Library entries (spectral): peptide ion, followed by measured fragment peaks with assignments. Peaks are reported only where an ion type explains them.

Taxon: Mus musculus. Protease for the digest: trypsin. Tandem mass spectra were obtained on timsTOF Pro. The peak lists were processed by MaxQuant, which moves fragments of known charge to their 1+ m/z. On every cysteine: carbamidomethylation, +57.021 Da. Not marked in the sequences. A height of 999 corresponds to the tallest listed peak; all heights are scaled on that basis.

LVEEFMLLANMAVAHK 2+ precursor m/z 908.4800
1345.72=291 "y12"
1198.67=143 "y11"
1160.62=97 "b10"
1067.60=999 "y10"
954.51=444 "y9"
841.43=770 "y8"
770.39=510 "y7"
749.35=112 "b6"
731.34=110 "b6-H2O"
599.82=152 "y11²⁺"
505.23=201 "int(VEEF)"
471.24=306 "b4"
454.28=446 "y4"
408.16=107 "int(EFM)"
355.21=98 "y3"
317.13=121 "int(ANM)"
Certainty: 99%

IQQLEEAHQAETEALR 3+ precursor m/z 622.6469
1624.79=999 "y14"
1606.76=536 "y14-H2O"
1496.74=541 "y13"
1383.65=402 "y12"
1254.60=278 "y11"
1125.55=340 "y10"
1054.53=106 "y9"
917.47=85 "y8"
868.43=74 "y15-NH3²⁺"
789.41=378 "y7"
488.28=121 "y4"
370.20=85 "b3"
359.23=58 "y3"
Certainty: 99%

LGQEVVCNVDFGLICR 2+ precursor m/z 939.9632
1878.91=999 "parent"
1765.85=55 "y15"
1747.83=36 "y15-H2O"
1708.81=106 "y14"
1451.71=45 "y12"
1352.64=523 "y11"
1253.58=812 "y10"
1236.55=55 "y10-NH3"
1093.54=371 "y9"
999.49=140 "b9"
979.50=241 "y8"
900.42=101 "b8"
880.43=702 "y7"
786.38=107 "b7"
765.40=440 "y6"
758.38=49 "a7"
626.35=264 "b6"
618.34=324 "y5"
609.32=69 "b6-NH3"
598.35=59 "a6"
561.32=134 "y4"
527.28=369 "b5"
510.26=148 "b5-NH3"
509.27=70 "b5-H2O"
499.28=291 "a5"
448.23=143 "y3"
428.21=358 "b4"
411.19=74 "b4-NH3"
410.20=44 "b4-H2O"
335.15=154 "y2"
315.13=89 "int(GQE)"
299.17=125 "b3"
Certainty: 99%